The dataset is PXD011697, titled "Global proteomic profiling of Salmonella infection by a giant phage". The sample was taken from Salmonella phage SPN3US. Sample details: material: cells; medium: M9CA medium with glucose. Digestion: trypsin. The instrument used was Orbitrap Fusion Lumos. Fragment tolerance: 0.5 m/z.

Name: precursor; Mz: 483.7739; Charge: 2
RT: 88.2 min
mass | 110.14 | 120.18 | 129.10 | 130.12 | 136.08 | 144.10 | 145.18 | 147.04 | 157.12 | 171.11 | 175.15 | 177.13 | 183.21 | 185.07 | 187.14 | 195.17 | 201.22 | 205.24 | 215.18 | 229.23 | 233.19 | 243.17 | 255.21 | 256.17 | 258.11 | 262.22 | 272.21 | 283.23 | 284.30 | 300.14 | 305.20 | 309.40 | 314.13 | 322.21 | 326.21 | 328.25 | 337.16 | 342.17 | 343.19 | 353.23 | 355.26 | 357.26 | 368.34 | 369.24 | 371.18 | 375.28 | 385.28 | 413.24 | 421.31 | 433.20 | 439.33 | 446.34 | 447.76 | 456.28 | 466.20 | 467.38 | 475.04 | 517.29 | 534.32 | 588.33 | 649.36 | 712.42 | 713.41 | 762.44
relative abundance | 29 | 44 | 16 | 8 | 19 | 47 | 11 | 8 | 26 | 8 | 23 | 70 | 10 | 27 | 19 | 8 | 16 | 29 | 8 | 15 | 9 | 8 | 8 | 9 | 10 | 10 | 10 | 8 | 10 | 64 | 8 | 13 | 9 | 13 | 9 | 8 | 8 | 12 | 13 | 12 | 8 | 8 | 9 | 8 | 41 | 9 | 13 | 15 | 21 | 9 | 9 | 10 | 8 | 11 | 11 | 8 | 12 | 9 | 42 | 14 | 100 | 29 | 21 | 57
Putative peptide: GFIDLVFR 99%
Modified residues: none; Monoisotopic mass: 965.5335 Da; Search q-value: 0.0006
Fragment annotation:
* 175.15 = y1
* 322.21 = y2
* 421.31 = y3
* 534.32 = y4
* 649.36 = y5
* 762.44 = y6
* 205.24 = b2
* 433.20 = b4
* 157.12 = y1-H2O
* 305.20 = y2-NH3
* 517.29 = y4-NH3
* 187.14 = b2-H2O
* 300.14 = b3-H2O
* 177.13 = a2
* 475.04 = parent-H2O^2
* 120.18 = imm(F)